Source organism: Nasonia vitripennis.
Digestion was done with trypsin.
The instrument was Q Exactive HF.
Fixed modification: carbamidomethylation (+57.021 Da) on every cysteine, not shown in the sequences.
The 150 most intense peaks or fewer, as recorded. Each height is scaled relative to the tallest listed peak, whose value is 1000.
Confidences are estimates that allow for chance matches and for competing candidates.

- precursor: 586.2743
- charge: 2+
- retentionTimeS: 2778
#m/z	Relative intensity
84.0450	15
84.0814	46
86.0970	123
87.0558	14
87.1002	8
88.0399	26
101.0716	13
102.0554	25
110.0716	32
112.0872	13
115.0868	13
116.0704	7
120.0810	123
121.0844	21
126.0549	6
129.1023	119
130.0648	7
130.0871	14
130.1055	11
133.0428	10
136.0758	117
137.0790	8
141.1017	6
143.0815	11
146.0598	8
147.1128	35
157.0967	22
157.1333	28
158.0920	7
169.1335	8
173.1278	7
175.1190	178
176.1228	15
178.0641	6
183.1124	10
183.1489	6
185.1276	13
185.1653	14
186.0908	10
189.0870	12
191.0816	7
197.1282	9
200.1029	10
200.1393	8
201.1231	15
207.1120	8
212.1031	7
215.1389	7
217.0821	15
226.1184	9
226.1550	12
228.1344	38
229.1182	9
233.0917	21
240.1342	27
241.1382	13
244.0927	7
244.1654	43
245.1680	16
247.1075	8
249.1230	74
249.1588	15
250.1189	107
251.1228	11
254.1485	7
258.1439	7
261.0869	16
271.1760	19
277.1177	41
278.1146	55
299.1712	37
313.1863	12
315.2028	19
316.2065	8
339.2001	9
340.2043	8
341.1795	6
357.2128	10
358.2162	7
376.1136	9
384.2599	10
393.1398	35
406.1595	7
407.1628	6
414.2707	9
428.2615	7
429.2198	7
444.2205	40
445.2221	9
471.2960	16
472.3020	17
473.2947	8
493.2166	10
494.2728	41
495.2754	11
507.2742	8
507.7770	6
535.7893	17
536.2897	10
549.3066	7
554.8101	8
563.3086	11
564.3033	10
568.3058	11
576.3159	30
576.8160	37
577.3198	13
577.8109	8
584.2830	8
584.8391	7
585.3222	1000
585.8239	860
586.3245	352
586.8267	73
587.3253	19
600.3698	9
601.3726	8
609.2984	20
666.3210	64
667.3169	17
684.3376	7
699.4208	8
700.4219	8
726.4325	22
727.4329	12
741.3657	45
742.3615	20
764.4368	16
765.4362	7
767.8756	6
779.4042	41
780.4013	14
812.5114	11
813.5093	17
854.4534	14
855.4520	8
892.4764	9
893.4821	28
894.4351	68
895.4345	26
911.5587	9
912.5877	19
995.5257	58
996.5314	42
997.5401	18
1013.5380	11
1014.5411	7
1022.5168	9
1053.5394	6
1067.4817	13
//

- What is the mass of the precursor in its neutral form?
  1170.534 Da, where the mass equals 2 times (m/z − 1.00728).

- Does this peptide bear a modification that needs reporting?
  Yes. Mods: deamidation on N6.

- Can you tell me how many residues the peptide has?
  10 amino acid residues.

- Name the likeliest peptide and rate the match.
  NYDLGN(+0.98)GVYR
Estimated confidence: 99%

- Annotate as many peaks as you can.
  immonium L/I at 86.0970 | a1 at 87.0558 | immonium L/I M+1 at 87.1002 | immonium D at 88.0399 | immonium R-NH3 at 112.0872 | immonium Y at 136.0758 | immonium Y M+1 at 137.0790 | y1-NH3 at 158.0920 | y1 at 175.1190 | y1 M+1 at 176.1228 | a2 at 250.1189 | a2 M+1 at 251.1228 | b2-NH3 at 261.0869 | b2 at 278.1146 | b3-NH3 at 376.1136 | b3 at 393.1398 | y4 at 494.2728 | y4 M+1 at 495.2754 | y5 at 609.2984 | y6 at 666.3210 | y7 at 779.4042 | y7 M+1 at 780.4013 | y8 at 894.4351 | y8 M+1 at 895.4345

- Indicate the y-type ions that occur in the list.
  y1, y4, y5, y6, y7 and y8.